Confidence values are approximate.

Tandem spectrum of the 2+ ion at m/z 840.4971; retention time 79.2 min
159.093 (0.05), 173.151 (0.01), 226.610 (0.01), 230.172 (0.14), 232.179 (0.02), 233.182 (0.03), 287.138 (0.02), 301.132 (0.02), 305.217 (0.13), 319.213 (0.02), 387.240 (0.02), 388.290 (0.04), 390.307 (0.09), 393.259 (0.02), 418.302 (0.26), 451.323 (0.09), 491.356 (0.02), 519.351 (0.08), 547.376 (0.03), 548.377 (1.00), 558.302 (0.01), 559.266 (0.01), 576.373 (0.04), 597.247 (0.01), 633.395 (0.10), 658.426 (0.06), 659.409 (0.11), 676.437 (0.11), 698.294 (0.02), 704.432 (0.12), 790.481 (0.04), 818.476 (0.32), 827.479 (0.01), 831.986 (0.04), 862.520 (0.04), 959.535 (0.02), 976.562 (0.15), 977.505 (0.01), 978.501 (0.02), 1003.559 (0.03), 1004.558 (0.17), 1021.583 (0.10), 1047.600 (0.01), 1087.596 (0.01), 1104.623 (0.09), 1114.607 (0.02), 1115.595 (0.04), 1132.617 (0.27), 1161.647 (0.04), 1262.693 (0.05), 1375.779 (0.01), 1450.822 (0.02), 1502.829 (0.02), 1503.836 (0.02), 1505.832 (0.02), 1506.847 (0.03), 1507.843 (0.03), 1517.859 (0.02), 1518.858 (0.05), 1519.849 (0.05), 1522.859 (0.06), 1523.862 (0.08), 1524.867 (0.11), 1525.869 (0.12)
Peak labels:
* 451.32 = y1+ +K[+304.2071]
* 548.38 = y2+ +P
* 676.44 = y3+ +Q
* 862.52 = y4+ +W
* 976.56 = y5+ +N
* 1047.60 = y6+ +A
* 1104.62 = y7+ +G
* 1161.65 = y8+ +G
* 1262.69 = y9+ +T
* 418.30 = b1+ +[+304.2071]-L
* 519.35 = b2+ +T
* 576.37 = b3+ +G
* 633.40 = b4+ +G
* 704.43 = b5+ +A
* 818.48 = b6+ +N
* 1004.56 = b7+ +W
* 1132.62 = b8+ +Q
* 658.43 = y3-H2O+
* 659.41 = y3-NH3+
* 959.54 = y5-NH3+
* 1087.60 = y7-NH3+
* 1114.61 = b8-H2O+
* 1115.60 = b8-NH3+
* 390.31 = a1+
* 491.36 = a2+
* 790.48 = a6+
* 831.99 = prec-NH3++
* 287.14 = int(TGGA)
* 301.13 = int(NW)
* 159.09 = W immonium
* 305.22 = whole tag
First choice: [+304.2071]-LTGGANWQPK[+304.2071]
Confidence: 99%
PTMs: a TMTpro tag on the N-terminus and a TMTpro tag on K10; Formula: C64[13C]14H124N16[15N]4O20; Explained intensity: 75%; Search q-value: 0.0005

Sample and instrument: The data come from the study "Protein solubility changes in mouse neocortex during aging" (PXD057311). Sample origin: Mus musculus. Neocortex tissue fractions run on short gels, in-gel trypsin digestion, TMT 18-plex labelling, pooling, basic pH reverse phase fractionation, nano C18 LC-MS/MS (90 min gradient) in data-dependent HCD mode on an Orbitrap. Recorded for this sample: run type: fraction series; material: neocortex; fraction: basic pH fraction 20. Protein cleavage by trypsin. Which instrument and fragmentation? Orbitrap Exploris 480 and HCD.